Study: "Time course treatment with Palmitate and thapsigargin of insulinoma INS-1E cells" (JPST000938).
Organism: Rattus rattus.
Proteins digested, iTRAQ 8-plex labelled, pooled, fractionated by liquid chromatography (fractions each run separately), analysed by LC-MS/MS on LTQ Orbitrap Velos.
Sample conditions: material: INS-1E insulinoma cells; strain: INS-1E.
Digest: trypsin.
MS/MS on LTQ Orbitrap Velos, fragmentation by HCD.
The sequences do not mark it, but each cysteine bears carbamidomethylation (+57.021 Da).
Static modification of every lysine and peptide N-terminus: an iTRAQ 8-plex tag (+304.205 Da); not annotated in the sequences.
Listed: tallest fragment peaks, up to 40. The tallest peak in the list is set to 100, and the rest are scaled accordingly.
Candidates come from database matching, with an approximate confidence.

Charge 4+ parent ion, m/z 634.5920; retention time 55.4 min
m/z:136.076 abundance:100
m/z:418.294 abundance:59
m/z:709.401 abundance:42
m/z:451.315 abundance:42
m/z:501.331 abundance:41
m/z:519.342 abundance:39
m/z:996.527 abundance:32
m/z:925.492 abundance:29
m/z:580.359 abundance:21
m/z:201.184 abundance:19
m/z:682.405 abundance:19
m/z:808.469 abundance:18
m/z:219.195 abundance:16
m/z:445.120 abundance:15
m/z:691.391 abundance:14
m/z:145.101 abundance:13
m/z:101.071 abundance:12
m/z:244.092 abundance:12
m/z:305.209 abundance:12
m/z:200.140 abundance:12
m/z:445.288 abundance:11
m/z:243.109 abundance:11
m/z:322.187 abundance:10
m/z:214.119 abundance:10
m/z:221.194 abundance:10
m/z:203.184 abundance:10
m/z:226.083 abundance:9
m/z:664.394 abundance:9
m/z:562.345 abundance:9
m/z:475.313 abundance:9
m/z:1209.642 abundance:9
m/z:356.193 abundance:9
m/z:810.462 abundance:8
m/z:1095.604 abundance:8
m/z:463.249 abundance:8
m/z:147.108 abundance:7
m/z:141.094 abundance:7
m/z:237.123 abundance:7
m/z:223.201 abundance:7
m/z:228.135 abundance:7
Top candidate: LTYQDAVNLQNYVEEK, very high
Modifications: only the fixed ones | Monoisotopic mass: 2534.3478 Da | Error: -3.5 ppm | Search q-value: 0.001 | Residues whose order the peaks leave open: L9-Y12
Assigned peaks: 101.071 [immonium Q] | 136.076 [immonium Y] | 200.140 [internal NL-CO] | 214.119 [internal VN] | 228.135 [internal NL] | 243.109 [internal QN] | 244.092 [internal QD] | 305.209 [whole tag] | 356.193 [internal NLQ] | 418.294 [b1] | 451.315 [y1] | 501.331 [b2-H2O] | 519.342 [b2] | 562.345 [y2-H2O] | 580.359 [y2] | 664.394 [b3-H2O] | 682.405 [b3] | 691.391 [y3-H2O] | 709.401 [y3] | 808.469 [y4] | 810.462 [b4] | 925.492 [b5] | 996.527 [b6] | 1095.604 [b7] | 1209.642 [b8]